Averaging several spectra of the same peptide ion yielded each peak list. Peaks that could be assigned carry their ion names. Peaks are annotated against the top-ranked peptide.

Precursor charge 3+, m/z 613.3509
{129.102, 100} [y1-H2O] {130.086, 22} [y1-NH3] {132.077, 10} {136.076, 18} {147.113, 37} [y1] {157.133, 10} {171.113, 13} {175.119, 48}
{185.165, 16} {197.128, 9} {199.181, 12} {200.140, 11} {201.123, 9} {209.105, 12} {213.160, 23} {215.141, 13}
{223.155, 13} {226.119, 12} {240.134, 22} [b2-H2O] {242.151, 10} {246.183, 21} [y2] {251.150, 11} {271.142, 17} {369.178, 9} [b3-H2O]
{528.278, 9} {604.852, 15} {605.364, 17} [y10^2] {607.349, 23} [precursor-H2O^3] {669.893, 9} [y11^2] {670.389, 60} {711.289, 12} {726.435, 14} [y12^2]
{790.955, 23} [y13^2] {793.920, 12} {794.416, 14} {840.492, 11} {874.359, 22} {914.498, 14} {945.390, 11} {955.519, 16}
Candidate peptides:
1. EKELELIREHTTIVK: very likely
Modifications: none; Elemental formula: C81H140N22O26; Monoisotopic mass: 1837.0309 Da; Explained intensity: 39%; Protein's organism: Escherichia coli

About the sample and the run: Organism of origin: Escherichia coli. The spectra were recorded with HCD fragmentation.